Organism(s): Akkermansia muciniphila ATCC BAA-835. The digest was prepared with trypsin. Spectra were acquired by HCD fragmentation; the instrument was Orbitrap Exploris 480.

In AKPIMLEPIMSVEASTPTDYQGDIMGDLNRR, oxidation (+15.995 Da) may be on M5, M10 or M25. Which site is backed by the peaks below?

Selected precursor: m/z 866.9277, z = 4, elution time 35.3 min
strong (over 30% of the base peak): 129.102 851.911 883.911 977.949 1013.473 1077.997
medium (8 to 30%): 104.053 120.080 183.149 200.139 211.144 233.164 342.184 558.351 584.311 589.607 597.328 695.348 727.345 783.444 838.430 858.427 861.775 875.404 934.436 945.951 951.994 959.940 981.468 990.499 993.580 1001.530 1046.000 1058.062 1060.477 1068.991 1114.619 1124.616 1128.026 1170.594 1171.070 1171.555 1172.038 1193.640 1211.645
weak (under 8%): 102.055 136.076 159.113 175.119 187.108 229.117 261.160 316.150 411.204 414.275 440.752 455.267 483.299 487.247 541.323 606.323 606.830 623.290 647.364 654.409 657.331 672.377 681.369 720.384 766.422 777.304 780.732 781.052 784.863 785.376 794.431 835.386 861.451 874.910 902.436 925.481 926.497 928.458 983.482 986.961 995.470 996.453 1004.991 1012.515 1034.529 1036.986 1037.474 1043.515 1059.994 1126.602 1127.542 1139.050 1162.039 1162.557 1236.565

AKPIMLEPIMSVEASTPTDYQGDIM[Oxidation]GDLNRR, with M25 as the site. Checked against y15^2+ at 883.911, y17^2+ at 977.949 and y19^2+ at 1077.997: M25 fits, no fit for M10. Localization to M25 is in line with y15^2+ at 883.911, y17^2+ at 977.949 and y19^2+ at 1077.997; localization to M5 is not.

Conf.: secure
Annotation:
175.119 y1
558.351 y4
990.499 y8
1162.557 y10
727.345 y12^2+
784.863 y13^2+
835.386 y14^2+
883.911 y15^2+
589.607 y15^3+
934.436 y16^2+
623.290 y16^3+
977.949 y17^2+
1013.473 y18^2+
1077.997 y19^2+
1127.542 y20^2+
1236.565 y22^2+
200.139 b2
541.323 b5
654.409 b6
783.444 b7
440.752 b8^2+
993.580 b9
1124.616 b10
1211.645 b11
606.323 b11^2+
720.384 b13^2+
487.247 y8-NH3^2+
695.348 y12-CH4SO^2+
851.911 y15-CH4SO^2+
874.910 y15-H2O^2+
875.404 y15-NH3^2+
902.436 y16-CH4SO^2+
945.951 y17-CH4SO^2+
981.468 y18-CH4SO^2+
1068.991 y19-H2O^2+
1162.039 y21-H2O^2+
766.422 b7-NH3
1193.640 b11-H2O
597.328 b11-H2O^2+
647.364 b12-NH3^2+
1171.555 b22-H2O^2+
159.113 internal SV-CO
183.149 internal PI-CO
187.108 internal SV
211.144 internal PI
229.117 internal VE
316.150 internal SVE
342.184 internal PIM
455.267 internal PIML
584.311 internal PIMLE
657.331 internal PIMSVE
681.369 internal PIMLEP
102.055 immonium E
104.053 immonium M
136.076 immonium Y
606.830 b11^2+ 13C